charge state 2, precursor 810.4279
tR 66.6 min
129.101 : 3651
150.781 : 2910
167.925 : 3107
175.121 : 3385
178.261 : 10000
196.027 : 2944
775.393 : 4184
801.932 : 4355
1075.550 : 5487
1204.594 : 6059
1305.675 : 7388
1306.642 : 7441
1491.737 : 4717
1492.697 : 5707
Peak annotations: y1 175.12, b7 775.39, y9 1075.55, y10 1204.59, y11 1305.68, y13 1491.74
Best match: KSVTETETEIVVER (fairly confident, 90%)
Formula: C68H118N18O27
Calculated monoisotopic mass: 1618.8414 Da
Error: -0.1 ppm
Share of listed intensity explained: 44%
Cleavages seen: 6 of 13
Precursor neutral mass: 1618.841 Da
Stretches of unproven order: S2-V3, T6-E7, T8-E13

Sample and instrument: The sample: organism: Saccharomyces cerevisiae. The digestion used trypsin. The spectra were recorded with HCD fragmentation.